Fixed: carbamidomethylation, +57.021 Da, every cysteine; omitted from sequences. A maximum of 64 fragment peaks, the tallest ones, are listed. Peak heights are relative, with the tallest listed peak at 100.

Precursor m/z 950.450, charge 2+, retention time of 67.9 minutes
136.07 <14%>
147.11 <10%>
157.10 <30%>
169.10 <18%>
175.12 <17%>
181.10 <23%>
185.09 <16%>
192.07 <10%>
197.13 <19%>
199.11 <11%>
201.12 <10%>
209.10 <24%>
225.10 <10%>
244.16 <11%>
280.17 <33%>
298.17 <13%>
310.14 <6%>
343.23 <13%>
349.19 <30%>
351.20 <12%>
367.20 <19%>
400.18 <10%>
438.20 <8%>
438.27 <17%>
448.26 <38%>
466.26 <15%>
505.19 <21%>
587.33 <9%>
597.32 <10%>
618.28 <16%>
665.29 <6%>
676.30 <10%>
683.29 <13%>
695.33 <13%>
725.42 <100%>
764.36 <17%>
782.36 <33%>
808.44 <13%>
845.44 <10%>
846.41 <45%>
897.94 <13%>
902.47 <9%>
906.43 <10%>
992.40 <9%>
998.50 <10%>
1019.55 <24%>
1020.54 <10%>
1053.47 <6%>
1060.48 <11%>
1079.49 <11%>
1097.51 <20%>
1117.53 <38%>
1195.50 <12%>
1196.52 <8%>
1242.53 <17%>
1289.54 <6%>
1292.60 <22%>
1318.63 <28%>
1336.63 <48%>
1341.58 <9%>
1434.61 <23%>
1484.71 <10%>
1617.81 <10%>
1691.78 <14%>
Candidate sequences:
#1 AHPGPVVHISDNPMDEGK, probability 90%
Modified residues: none; Molecular formula: C81H126N24O27S; Share of listed intensity explained: 12%; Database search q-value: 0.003; Protein match: Syntaxin-binding protein 5 (Stxbp5, Q8K400); Measured neutral mass: 1898.885 Da
Peak labels:
136.07 <14%> = ?
147.11 <10%> = y1
157.10 <30%> = ?
169.10 <18%> = ?
175.12 <17%> = ?
181.10 <23%> = ?
185.09 <16%> = ?
192.07 <10%> = ?
197.13 <19%> = ?
199.11 <11%> = ?
201.12 <10%> = ?
209.10 <24%> = b2
225.10 <10%> = ?
244.16 <11%> = ?
280.17 <33%> = ?
298.17 <13%> = ?
310.14 <6%> = ?
343.23 <13%> = ?
349.19 <30%> = ?
351.20 <12%> = ?
367.20 <19%> = ?
400.18 <10%> = ?
438.20 <8%> = ?
438.27 <17%> = ?
448.26 <38%> = ?
466.26 <15%> = ?
505.19 <21%> = ?
587.33 <9%> = ?
597.32 <10%> = ?
618.28 <16%> = ?
665.29 <6%> = ?
676.30 <10%> = y6
683.29 <13%> = ?
695.33 <13%> = ?
725.42 <100%> = ?
764.36 <17%> = ?
782.36 <33%> = ?
808.44 <13%> = ?
845.44 <10%> = ?
846.41 <45%> = y16^2
897.94 <13%> = ?
902.47 <9%> = ?
906.43 <10%> = y17-17^2
992.40 <9%> = y9
998.50 <10%> = ?
1019.55 <24%> = ?
1020.54 <10%> = ?
1053.47 <6%> = ?
1060.48 <11%> = ?
1079.49 <11%> = ?
1097.51 <20%> = ?
1117.53 <38%> = ?
1195.50 <12%> = ?
1196.52 <8%> = ?
1242.53 <17%> = y11
1289.54 <6%> = ?
1292.60 <22%> = ?
1318.63 <28%> = ?
1336.63 <48%> = ?
1341.58 <9%> = ?
1434.61 <23%> = ?
1484.71 <10%> = ?
1617.81 <10%> = ?
1691.78 <14%> = y16

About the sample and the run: Sample origin: Mus musculus. Experimental condition: genotype: wild type. Digestion of the proteins employed trypsin. Mass spectrometer Q Exactive Plus, fragmentation HCD.